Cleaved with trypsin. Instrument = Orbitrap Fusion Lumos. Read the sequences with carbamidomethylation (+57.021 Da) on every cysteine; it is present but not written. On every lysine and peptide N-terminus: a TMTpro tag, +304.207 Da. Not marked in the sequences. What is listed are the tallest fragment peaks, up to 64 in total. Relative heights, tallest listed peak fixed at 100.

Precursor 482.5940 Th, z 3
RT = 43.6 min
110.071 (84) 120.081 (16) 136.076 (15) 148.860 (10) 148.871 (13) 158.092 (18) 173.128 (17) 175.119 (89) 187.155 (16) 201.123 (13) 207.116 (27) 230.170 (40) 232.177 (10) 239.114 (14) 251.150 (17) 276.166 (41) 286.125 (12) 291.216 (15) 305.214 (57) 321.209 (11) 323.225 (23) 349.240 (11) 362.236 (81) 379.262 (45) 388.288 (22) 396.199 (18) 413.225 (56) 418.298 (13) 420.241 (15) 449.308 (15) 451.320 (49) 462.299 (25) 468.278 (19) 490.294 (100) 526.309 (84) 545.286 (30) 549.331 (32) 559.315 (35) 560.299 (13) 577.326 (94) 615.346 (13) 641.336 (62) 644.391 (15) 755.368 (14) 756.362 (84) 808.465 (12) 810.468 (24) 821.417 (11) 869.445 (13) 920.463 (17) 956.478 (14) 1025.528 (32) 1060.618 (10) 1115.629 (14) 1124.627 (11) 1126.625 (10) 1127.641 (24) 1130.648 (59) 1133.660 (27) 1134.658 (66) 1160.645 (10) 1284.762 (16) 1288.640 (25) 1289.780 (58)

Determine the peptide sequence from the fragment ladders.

Precursor m/z = 482.5940, charge = 3+, neutral mass = 1444.760 Da.

The y ions, taken from the C-terminus, build up from water plus a proton (19.018):
y1 175.119: +156.101 = R
y2 276.166: +101.047 = T
y3 413.225: +137.059 = H
y4 526.309: +113.084 = L/I
y5 641.336: +115.027 = D
y6 756.362: +115.026 = D
y7 869.445: +113.083 = L/I
y8 956.478: +87.033 = S
Gap between the last y ion and the whole peptide (MH+): 489.29 = a gap that fits A + N, or G + Q, after taking off the terminal +304.21 (order open)

b series, N-terminal end first, starting from the mass of a proton (1.007):
b1 362.236: +361.229 = G with the terminal +304.21
b2 490.294: +128.058 = Q
b3 577.326: +87.032 = S
b? 920.463: +343.137 = a stretch of undetermined residues

The matched peptide reads GQSLDDLHTR and has a calculated mass of 1444.759 Da. The masses do not tell L from I, so that choice is not read from the ladders.

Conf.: very high, 99%
Ions assigned: 490.294: b2; 577.326: b3; 175.119: y1; 110.071: H immonium; 526.309: y4; 756.362: y6; 362.236: b1; 641.336: y5; 305.214: whole tag; 413.225: y3; 276.166: y2; 559.315: b3-H2O; 549.331: a3; 207.116: y3++; 462.299: a2; 396.199: y3-NH3; 158.092: y1-NH3; 920.463: b6; 251.150: internal LH; 173.128: internal SL-CO; 956.478: y8; 239.114: internal HT; 869.445: y7; 201.123: internal SL; 560.299: b3-NH3